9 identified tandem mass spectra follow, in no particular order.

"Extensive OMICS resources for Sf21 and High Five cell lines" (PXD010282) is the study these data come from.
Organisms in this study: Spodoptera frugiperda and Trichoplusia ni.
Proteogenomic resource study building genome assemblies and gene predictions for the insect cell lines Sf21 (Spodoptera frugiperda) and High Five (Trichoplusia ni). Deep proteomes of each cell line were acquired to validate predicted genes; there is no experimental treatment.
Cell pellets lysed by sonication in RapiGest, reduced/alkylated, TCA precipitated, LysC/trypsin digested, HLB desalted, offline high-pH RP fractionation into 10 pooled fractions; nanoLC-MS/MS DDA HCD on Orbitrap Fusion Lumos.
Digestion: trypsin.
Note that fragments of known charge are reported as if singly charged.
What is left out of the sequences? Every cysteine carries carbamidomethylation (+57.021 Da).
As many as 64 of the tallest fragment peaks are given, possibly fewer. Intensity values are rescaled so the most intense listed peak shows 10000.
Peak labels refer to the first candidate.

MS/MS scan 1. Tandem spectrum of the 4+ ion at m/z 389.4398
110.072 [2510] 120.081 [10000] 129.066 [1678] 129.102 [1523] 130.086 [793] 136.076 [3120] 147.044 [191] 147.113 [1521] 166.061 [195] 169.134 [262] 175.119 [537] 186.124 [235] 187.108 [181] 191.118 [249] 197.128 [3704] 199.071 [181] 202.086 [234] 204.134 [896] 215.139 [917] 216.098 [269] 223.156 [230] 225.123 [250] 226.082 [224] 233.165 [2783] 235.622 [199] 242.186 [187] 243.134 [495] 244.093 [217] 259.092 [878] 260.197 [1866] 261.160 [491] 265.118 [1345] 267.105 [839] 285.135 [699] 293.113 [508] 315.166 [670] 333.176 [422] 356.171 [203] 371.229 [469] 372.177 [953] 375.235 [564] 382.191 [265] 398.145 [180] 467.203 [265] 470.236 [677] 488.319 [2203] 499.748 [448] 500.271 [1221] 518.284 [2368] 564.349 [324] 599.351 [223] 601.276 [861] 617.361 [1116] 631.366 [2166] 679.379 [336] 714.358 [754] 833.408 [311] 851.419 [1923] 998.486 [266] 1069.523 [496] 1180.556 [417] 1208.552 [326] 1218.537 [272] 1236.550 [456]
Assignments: y1+ at 147.113; y2+ at 204.134; y3+ at 333.176; y4+ at 470.236; y4++ at 235.622; y5+ at 601.276; y6+ at 714.358; y7+ at 851.419; y8+ at 998.486; y8++ at 499.748; y9+ at 1069.523; b2+ at 243.134; y1-H2O+ at 129.102; y1-NH3+ at 130.086; y2-H2O+ at 186.124; y2-NH3+ at 187.108; y3-H2O+ at 315.166; y7-H2O+ at 833.408; y10-H2O+ at 1180.556; b2-H2O+ at 225.123; a2+ at 215.139; internal-NE-CO at 216.098; internal-NE-H2O at 226.082; internal-NE at 244.093; internal-FH at 285.135; internal-AFH at 356.171; internal-HLM at 382.191; immonium H at 110.072; immonium F at 120.081
Match: EINEAFHLMHEGK (0.99)
PTMs: none
Measured neutral mass: 1553.730 Da
Stretches of unproven order: E1-I2, N3-E4

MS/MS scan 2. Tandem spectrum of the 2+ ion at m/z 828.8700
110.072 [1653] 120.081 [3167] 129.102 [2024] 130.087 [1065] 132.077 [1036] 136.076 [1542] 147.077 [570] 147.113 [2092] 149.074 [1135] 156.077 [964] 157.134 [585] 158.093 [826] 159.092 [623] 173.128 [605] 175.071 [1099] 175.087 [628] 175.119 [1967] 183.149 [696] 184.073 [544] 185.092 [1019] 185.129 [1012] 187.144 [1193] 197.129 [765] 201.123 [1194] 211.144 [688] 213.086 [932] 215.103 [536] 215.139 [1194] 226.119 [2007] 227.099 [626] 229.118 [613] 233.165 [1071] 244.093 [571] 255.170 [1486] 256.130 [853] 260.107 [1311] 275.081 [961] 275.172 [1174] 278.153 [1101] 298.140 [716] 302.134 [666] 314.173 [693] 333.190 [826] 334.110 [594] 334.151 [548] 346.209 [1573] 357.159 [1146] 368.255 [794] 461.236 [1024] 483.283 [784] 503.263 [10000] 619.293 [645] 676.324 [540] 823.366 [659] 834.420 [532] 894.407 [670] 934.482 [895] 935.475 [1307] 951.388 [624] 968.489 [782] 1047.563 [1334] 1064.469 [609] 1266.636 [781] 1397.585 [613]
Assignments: y1+ at 147.113; y2+ at 333.190; y6+ at 823.366; y7+ at 894.407; b2+ at 260.107; y1-H2O+ at 129.102; y1-NH3+ at 130.087; immonium F at 120.081; immonium W at 159.092
Match: MQENFIAMETEWK (0.90)
PTMs: none
Measured neutral mass: 1655.725 Da
Stretches of unproven order: M1-Q2, E3-I6, M8-E11

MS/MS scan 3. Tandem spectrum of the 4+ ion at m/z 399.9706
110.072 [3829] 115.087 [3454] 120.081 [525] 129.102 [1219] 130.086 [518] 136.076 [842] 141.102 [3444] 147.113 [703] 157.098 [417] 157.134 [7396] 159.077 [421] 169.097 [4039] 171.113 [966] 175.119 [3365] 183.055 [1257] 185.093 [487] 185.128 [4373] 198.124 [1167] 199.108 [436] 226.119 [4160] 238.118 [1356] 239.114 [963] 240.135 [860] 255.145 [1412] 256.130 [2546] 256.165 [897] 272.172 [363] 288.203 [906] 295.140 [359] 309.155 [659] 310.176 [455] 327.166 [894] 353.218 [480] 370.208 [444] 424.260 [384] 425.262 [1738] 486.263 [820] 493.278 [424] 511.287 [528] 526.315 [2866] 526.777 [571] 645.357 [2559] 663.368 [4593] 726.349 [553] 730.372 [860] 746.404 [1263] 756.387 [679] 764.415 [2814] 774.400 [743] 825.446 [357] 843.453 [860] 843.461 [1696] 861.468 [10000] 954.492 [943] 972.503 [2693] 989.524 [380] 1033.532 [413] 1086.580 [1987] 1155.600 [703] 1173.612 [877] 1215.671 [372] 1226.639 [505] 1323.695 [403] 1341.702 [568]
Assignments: y1+ at 175.119; y2+ at 288.203; y3+ at 425.262; y4+ at 526.315; y5+ at 663.368; y6+ at 764.415; y7+ at 861.468; y8+ at 989.524; y9+ at 1086.580; y10+ at 1173.612; y12+ at 1341.702; b2+ at 185.128; b3+ at 256.165; b4+ at 353.218; b6+ at 511.287; y4-NH3++ at 255.145; y5-H2O+ at 645.357; y6-H2O+ at 746.404; y7-H2O+ at 843.461; y8-NH3+ at 972.503; y8-H2O++ at 486.263; y11-H2O+ at 1226.639; y12-H2O+ at 1323.695; b6-H2O+ at 493.278; a2+ at 157.134; internal-AP-CO at 141.102; internal-SP-CO at 157.098; internal-AS at 159.077; internal-AP at 169.097; internal-PT-CO at 171.113; internal-SP at 185.093; internal-PQ-CO at 198.124; internal-PT at 199.108; internal-PQ at 226.119; internal-PAS-H2O at 238.118; internal-TH at 239.114; internal-APA at 240.135; internal-PAS at 256.130; internal-QPT-H2O at 309.155; internal-QPT at 327.166; immonium H at 110.072
Match: ALAPASPQPTHTHIR (0.99)
PTMs: none
Measured neutral mass: 1595.853 Da
Stretches of unproven order: A1-L2

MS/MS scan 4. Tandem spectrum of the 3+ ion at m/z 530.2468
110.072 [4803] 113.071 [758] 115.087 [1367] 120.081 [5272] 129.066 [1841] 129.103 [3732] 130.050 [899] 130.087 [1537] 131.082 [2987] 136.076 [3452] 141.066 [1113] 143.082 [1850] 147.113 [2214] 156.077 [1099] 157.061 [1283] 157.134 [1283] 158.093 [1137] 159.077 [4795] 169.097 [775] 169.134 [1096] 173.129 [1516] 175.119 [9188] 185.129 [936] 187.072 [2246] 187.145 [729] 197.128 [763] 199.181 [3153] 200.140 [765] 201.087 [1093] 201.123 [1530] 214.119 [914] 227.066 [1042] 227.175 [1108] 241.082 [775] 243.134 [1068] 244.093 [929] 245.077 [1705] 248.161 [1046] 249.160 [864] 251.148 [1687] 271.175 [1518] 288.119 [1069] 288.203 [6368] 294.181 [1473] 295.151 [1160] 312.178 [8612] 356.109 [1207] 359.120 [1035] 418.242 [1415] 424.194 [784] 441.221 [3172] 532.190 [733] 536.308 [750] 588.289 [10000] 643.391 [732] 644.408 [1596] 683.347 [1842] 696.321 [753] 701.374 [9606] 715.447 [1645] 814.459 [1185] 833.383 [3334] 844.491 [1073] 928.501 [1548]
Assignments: y1+ at 175.119; y2+ at 312.178; y3+ at 441.221; y4+ at 588.289; y5+ at 701.374; y6+ at 814.459; y7+ at 928.501; b2+ at 159.077; b3+ at 288.119; b5+ at 532.190; y1-NH3+ at 158.093; y2-NH3+ at 295.151; y3-NH3+ at 424.194; b2-H2O+ at 141.066; a2+ at 131.082; internal-GE at 187.072; internal-IL-CO at 199.181; internal-ED-H2O at 227.066; internal-IL at 227.175; internal-EN at 244.093; internal-ED at 245.077; internal-DEN at 359.120; immonium H at 110.072; immonium F at 120.081
Match: TGEEDENILFEHR (0.99)
PTMs: none
Measured neutral mass: 1587.719 Da
Stretches of unproven order: T1-G2, E4-D5

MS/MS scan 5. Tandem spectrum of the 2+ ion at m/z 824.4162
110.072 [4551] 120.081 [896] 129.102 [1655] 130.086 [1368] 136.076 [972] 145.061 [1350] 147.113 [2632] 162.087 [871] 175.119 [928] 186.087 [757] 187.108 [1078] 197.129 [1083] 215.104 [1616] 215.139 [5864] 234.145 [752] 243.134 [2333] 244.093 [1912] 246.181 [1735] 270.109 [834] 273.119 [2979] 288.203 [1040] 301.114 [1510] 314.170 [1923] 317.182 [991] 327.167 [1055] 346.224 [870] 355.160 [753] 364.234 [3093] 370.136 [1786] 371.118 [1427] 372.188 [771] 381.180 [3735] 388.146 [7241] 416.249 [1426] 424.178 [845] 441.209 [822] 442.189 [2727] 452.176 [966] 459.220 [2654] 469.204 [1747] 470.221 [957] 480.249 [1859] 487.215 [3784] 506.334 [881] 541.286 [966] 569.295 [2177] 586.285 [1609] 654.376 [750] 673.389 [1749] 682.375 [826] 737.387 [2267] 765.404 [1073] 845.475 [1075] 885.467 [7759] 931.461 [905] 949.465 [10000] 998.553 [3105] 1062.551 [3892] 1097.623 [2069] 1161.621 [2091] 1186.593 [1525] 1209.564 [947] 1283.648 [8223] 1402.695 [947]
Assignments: y1+ at 147.113; y2+ at 234.145; y3+ at 381.180; y4+ at 480.249; y7+ at 737.387; y9+ at 949.465; y10+ at 1062.551; y11+ at 1161.621; b2+ at 145.061; b3+ at 273.119; b4+ at 388.146; b5+ at 487.215; b6+ at 586.285; y1-H2O+ at 129.102; y1-NH3+ at 130.086; y3-CH4SO+ at 317.182; y4-CH4SO+ at 416.249; y7-CH4SO+ at 673.389; y9-CH4SO+ at 885.467; y9-H2O+ at 931.461; y10-CH4SO+ at 998.553; y11-CH4SO+ at 1097.623; b4-H2O+ at 370.136; b4-NH3+ at 371.118; b5-H2O+ at 469.204; a5+ at 459.220; internal-PDG at 270.109; internal-GQD at 301.114; internal-DVV at 314.170; internal-PDGSL at 470.221; internal-PDGSLV at 569.295
Match: SGQDVVLPDGSLVM[Oxidation]SK (0.99)
PTMs: oxidation on M14
Measured neutral mass: 1646.818 Da
Stretches of unproven order: S1-G2, P8-D9, G10-L12

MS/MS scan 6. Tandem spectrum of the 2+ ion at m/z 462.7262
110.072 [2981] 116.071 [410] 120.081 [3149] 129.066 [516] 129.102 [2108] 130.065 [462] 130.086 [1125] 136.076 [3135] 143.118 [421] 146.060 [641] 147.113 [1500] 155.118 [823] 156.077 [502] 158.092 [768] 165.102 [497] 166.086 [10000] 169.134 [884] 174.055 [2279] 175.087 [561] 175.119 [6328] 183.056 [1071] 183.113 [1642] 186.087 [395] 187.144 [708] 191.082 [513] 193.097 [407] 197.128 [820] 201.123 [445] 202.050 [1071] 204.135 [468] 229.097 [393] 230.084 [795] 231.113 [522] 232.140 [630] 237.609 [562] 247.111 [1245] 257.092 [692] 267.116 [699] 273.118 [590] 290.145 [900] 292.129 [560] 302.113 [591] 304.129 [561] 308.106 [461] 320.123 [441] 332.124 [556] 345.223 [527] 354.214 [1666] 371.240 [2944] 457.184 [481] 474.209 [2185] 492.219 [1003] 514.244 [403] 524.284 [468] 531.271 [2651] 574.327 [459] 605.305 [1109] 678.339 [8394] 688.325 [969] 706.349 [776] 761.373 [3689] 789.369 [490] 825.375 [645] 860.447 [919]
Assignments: y1+ at 175.119; y3+ at 371.240; y4+ at 531.271; y5+ at 678.339; y6+ at 825.375; b2+ at 247.111; y1-NH3+ at 158.092; y3-NH3+ at 354.214; y4-NH3+ at 514.244; y6-CH4SO+ at 761.373; b2-CH4SO+ at 183.113; immonium F at 120.081
Match: VM[Oxidation]FCPVR (0.99)
PTMs: oxidation on M2
Measured neutral mass: 923.438 Da
Stretches of unproven order: P5-V6

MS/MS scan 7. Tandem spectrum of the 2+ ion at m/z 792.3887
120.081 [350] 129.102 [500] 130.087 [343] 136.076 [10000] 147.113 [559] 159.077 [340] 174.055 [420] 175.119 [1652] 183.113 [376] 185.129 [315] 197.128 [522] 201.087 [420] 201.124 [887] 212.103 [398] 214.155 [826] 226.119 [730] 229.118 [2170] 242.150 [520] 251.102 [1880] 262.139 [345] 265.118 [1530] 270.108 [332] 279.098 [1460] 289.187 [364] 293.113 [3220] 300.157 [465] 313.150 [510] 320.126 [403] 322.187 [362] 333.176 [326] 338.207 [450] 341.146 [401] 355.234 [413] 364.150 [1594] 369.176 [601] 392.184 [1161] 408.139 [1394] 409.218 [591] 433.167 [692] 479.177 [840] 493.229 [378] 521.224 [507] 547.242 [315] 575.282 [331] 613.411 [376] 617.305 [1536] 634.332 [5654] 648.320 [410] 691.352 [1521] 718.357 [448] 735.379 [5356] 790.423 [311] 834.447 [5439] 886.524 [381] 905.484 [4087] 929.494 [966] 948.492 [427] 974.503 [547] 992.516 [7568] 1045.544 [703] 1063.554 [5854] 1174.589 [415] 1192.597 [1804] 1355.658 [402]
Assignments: y1+ at 175.119; y2+ at 322.187; y3+ at 409.218; y5+ at 634.332; y6+ at 735.379; y7+ at 834.447; y8+ at 905.484; y9+ at 992.516; y10+ at 1063.554; y11+ at 1192.597; y12+ at 1355.658; b2+ at 229.118; b3+ at 392.184; b4+ at 521.224; y5-NH3+ at 617.305; y6-NH3+ at 718.357; y9-H2O+ at 974.503; y10-H2O+ at 1045.544; y11-H2O+ at 1174.589; a2+ at 201.124; a4+ at 493.229; internal-AS at 159.077; internal-EA at 201.087; internal-PQ at 226.119; internal-DY-CO at 251.102; internal-YE-CO at 265.118; internal-DY at 279.098; internal-YE at 293.113; internal-PQS at 313.150; internal-YEA at 364.150; internal-DYE at 408.139; internal-DYEA at 479.177; immonium F at 120.081; immonium Y at 136.076
Match: LDYEASAVTPQSFR (0.99)
PTMs: none
Measured neutral mass: 1582.763 Da
Stretches of unproven order: L1-D2, P10-Q11

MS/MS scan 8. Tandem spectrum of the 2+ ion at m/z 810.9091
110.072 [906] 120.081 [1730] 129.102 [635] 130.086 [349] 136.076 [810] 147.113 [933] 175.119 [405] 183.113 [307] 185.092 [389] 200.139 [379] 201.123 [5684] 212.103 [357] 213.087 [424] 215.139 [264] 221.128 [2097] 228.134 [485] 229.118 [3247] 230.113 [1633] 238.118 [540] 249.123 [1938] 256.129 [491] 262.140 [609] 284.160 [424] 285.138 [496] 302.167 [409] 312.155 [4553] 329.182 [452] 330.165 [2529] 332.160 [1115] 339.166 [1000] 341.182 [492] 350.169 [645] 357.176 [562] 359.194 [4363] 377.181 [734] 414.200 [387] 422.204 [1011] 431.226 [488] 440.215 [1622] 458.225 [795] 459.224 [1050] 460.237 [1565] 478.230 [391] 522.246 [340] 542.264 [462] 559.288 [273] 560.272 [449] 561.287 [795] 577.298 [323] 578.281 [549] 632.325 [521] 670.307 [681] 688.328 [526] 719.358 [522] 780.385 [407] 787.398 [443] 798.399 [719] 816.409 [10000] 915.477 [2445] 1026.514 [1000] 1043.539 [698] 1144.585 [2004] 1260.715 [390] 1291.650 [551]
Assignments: y1+ at 147.113; y2+ at 262.140; y3+ at 359.194; y4+ at 460.237; y5+ at 561.287; y6+ at 632.325; y7+ at 719.358; y8+ at 816.409; y9+ at 915.477; y10+ at 1043.539; y11+ at 1144.585; y12+ at 1291.650; b2+ at 229.118; b3+ at 330.165; b5+ at 578.281; y1-H2O+ at 129.102; y1-NH3+ at 130.086; y3-H2O+ at 341.182; y8-H2O+ at 798.399; y10-NH3+ at 1026.514; b3-H2O+ at 312.155; b4-H2O+ at 459.224; b5-H2O+ at 560.272; b6-H2O+ at 688.328; b7-H2O+ at 787.398; a2+ at 201.123; a3+ at 302.167; internal-PS at 185.092; internal-QV-CO at 200.139; internal-TQ-H2O at 212.103; internal-PD at 213.087; internal-IT at 215.139; internal-TF-CO at 221.128; internal-QV at 228.134; internal-TQ at 230.113; internal-PSA-H2O at 238.118; internal-TF at 249.123; internal-PSA at 256.129; internal-VPS at 284.160; internal-TQV at 329.182; internal-TFT-H2O at 332.160; internal-TFT at 350.169; internal-PSAT at 357.176; internal-FTQ at 377.181; internal-PSATT at 458.225; internal-TFTQ at 478.230; immonium F at 120.081
Match: DITFTQVPSATTPDK (0.99)
PTMs: none
Measured neutral mass: 1619.804 Da
Stretches of unproven order: D1-I2

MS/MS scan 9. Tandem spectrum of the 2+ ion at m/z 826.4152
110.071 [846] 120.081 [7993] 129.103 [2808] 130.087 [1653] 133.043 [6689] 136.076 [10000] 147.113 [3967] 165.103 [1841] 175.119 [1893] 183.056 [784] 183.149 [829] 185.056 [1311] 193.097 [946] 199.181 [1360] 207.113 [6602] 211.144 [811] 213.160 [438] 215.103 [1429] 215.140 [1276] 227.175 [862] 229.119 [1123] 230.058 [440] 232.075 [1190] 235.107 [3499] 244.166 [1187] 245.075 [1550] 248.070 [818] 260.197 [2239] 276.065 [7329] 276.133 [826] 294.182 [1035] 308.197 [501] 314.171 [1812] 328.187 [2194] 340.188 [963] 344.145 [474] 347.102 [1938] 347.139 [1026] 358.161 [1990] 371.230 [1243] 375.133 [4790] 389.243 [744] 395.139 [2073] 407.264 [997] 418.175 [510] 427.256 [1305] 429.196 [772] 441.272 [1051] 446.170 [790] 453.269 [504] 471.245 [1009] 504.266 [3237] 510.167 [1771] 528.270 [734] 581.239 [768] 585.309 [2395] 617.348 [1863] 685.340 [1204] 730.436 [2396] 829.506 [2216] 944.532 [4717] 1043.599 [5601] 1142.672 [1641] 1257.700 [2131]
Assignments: y1+ at 147.113; y2+ at 260.197; y3+ at 389.243; y4+ at 504.266; y5+ at 617.348; y6+ at 730.436; y7+ at 829.506; y8+ at 944.532; y9+ at 1043.599; y10+ at 1142.672; y11+ at 1257.700; b2+ at 235.107; b3+ at 395.139; b4+ at 510.167; y1-H2O+ at 129.103; y1-NH3+ at 130.087; y3-H2O+ at 371.230; a2+ at 207.113; internal-LI-CO at 199.181; internal-VL at 213.160; internal-DV at 215.103; internal-LI at 227.175; internal-ID at 229.119; internal-AC at 232.075; internal-DE at 245.075; internal-CD-CO at 248.070; internal-CD at 276.065; internal-DVV at 314.171; internal-DVL at 328.187; internal-ACD at 347.102; internal-IDE at 358.161; internal-CDV at 375.133; internal-VDVL at 427.256; internal-DVVD at 429.196; internal-DVLI at 441.272; internal-ACDV at 446.170; internal-LIDE at 471.245; immonium C(cam) at 133.043; immonium Y at 136.076
Match: YACDVVDVLIDEIK (0.99)
PTMs: only the fixed ones
Protein: Small ribosomal subunit protein mS29 (LOC118281813, A0A9R0DKL5)
Position in protein: 211-224
Measured neutral mass: 1650.816 Da
Stretches of unproven order: Y1-A2